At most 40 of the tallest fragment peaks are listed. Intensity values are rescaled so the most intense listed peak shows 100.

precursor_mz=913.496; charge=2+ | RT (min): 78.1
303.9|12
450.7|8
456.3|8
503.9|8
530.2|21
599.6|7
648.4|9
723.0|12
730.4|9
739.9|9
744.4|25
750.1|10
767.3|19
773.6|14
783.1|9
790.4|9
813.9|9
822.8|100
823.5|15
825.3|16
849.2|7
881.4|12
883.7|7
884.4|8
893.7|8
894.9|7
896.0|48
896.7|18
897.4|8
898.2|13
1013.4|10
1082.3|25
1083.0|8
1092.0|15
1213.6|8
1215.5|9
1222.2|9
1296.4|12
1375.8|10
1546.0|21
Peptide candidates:
- DGMLIGPEGLVPPVVAVY (0.90)
Chemical formula: C85H136N18O24S
Calculated mass: 1824.9696 Da
Intensity explained: 22%
Bonds covered: 5 of 17
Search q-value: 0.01
Protein match: Lyzozyme M1 (1,4-beta-N-acetylmuramidase), GH25 family (SAMN02745229_03251, A0A1M6BYF4)
Residues: 595-612
Organism: Butyrivibrio fibrisolvens
Neutral mass: 1824.977 Da
Stretches of unproven order: D1-M3, G6-E8, G9-V11, P12-V14, V15-Y18
Assigned peaks: b(3) = 303.9, b(5) = 530.2, y(7) = 744.4, y(8)-18 = 825.3, y(10) = 1013.4, b(11) = 1082.3, y(13) = 1296.4, b(14) = 1375.8

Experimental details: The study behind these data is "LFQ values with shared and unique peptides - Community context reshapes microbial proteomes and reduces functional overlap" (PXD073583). The sample: medium: YCFA medium. Protein digestion was performed with trypsin. Fragmentation: CID. Fragment tolerance: 0.5 m/z.